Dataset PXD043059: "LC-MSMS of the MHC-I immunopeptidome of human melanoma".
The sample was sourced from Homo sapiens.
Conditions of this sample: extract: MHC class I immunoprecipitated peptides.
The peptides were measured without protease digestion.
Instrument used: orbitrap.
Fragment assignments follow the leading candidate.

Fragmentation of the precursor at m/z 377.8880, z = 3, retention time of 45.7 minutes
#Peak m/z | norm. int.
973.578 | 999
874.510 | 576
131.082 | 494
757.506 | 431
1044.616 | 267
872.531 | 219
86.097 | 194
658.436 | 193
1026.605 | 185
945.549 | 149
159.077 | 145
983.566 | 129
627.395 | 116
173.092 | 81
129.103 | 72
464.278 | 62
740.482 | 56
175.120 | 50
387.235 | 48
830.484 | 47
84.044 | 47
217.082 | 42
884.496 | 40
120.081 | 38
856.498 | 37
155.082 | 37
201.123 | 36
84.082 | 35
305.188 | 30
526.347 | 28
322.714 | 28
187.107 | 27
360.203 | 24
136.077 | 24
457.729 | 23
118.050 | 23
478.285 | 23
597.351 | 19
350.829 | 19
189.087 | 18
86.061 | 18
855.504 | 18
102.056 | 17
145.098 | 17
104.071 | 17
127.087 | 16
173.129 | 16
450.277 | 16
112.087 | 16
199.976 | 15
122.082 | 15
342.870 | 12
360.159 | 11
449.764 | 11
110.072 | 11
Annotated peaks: 175.120 [y1 +R], 322.714 [y5++], 872.531 [y7 +EV], 973.578 [y8 +T], 1044.616 [y9 +A], 159.077 [b2 +SA], 627.395 [y5-NH3], 855.504 [y7-NH3], 478.285 [y8-H2O++], 1026.605 [y9-H2O], 131.082 [a2], 145.098 [internal-AT-CO], 155.082 [internal-AT-H2O], 173.092 [internal-AT], 84.044 [imm E-H2O], 86.097 [imm L/I], 102.056 [imm E], 112.087 [imm R-NH3]
Plausible peptides:
1) SATEVVLRTR 98%
Elemental formula: C47H86N16O16
Calculated monoisotopic mass: 1130.6408 Da
Bond coverage: 5 of 9
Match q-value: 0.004
Protein's organism: Homo sapiens
Neutral mass: 1130.642 Da
Residues whose order the peaks leave open: E4-V5, V6-T9